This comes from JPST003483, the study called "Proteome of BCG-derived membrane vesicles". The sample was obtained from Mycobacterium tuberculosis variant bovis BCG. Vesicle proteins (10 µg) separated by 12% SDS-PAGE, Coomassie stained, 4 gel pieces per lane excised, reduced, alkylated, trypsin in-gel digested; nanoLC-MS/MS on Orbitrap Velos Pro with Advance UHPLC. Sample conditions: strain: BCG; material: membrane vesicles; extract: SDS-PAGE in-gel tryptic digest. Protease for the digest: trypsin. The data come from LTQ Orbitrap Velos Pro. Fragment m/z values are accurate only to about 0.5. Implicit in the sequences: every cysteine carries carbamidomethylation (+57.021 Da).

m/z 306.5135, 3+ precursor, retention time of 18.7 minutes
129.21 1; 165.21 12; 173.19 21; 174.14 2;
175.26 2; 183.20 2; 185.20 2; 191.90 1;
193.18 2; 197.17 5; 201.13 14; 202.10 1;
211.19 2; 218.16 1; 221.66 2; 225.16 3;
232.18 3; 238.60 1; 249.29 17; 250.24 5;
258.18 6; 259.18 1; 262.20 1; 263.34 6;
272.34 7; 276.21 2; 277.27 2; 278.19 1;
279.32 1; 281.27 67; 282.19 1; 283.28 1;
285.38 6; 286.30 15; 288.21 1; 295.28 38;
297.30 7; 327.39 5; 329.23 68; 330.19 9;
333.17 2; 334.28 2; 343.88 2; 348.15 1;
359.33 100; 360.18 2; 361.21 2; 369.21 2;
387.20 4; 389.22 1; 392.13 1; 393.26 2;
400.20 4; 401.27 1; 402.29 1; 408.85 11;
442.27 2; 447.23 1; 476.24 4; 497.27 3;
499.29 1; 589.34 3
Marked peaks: y6²⁺ (359.33); y3 (329.23); b5²⁺ (295.28); a2 (173.19); b2 (201.13); y3²⁺ (165.21); y7²⁺ (408.85); b4 (476.24); y2 (232.18); b5 (589.34); y4²⁺ (221.66); b2-H2O (183.20)
Hits:
* TVM[+15.9949]KLPGR - 99%
Chemical formula: C39H72N12O11S
Monoisotopic mass: 916.5164 Da
Bonds covered: 5 of 7
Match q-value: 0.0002
Protein match: Putative succinate-semialdehyde dehydrogenase [NADP(+)] 2 (gabD2, P9WNX7)
Organism: Mycobacterium tuberculosis
Measured neutral mass: 916.519 Da
Residues the ladder does not order: M3-K4, G7-R8